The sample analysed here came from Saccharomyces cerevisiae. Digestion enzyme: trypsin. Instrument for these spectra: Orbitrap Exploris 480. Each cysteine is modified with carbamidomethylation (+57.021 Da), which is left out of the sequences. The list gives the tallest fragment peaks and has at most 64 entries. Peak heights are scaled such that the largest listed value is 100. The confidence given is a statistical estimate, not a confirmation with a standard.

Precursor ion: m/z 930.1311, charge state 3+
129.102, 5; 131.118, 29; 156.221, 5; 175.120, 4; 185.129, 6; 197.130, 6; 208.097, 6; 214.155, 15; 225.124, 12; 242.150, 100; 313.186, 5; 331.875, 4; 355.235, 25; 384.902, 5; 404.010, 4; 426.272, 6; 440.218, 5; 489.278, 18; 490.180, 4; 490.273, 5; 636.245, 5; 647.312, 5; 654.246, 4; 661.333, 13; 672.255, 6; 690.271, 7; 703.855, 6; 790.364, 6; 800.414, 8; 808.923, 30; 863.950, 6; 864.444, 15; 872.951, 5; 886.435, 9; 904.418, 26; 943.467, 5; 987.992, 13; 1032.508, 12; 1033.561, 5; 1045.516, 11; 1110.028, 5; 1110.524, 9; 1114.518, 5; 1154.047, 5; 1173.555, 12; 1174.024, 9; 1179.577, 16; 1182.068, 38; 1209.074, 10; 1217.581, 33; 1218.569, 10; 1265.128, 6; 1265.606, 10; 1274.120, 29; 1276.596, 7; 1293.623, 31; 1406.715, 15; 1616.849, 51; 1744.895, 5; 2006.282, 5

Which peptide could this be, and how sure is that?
{"IQLAGSEDTEQPLLNFKNEGDQSVR": "very strong"}

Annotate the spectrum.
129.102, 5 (?); 131.118, 29 (?); 156.221, 5 (?); 175.120, 4 (y1); 185.129, 6 (int. LA); 197.130, 6 (?); 208.097, 6 (?); 214.155, 15 (a2); 225.124, 12 (b2-NH3); 242.150, 100 (b2); 313.186, 5 (int. QLA); 331.875, 4 (?); 355.235, 25 (b3); 384.902, 5 (?); 404.010, 4 (?); 426.272, 6 (b4); 440.218, 5 (?); 489.278, 18 (y4); 490.180, 4 (?); 490.273, 5 (?); 636.245, 5 (?); 647.312, 5 (y11 2+); 654.246, 4 (?); 661.333, 13 (y6); 672.255, 6 (?); 690.271, 7 (?); 703.855, 6 (y12 2+); 790.364, 6 (y7); 800.414, 8 (y14-NH3 2+); 808.923, 30 (y14 2+); 863.950, 6 (y15-H2O 2+); 864.444, 15 (y15-NH3 2+); 872.951, 5 (y15 2+); 886.435, 9 (?); 904.418, 26 (y8); 943.467, 5 (?); 987.992, 13 (y17 2+); 1032.508, 12 (y9); 1033.561, 5 (?); 1045.516, 11 (y18 2+); 1110.028, 5 (y19 2+); 1110.524, 9 (y19 2+ M+1); 1114.518, 5 (?); 1154.047, 5 (?); 1173.555, 12 (y21-NH3 2+); 1174.024, 9 (?); 1179.577, 16 (y10); 1182.068, 38 (y21 2+); 1209.074, 10 (y22-NH3 2+); 1217.581, 33 (y22 2+); 1218.569, 10 (?); 1265.128, 6 (y23-H2O 2+); 1265.606, 10 (y23-NH3 2+); 1274.120, 29 (y23 2+); 1276.596, 7 (y11-NH3); 1293.623, 31 (y11); 1406.715, 15 (y12); 1616.849, 51 (y14); 1744.895, 5 (y15); 2006.282, 5 (?)

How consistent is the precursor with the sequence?
Since the calculated m/z is 930.1298, the error works out to +1.4 ppm.

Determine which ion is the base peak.
Assignment for m/z 242.150: b2, i.e. the first 2 residues (IQ), charge 1+.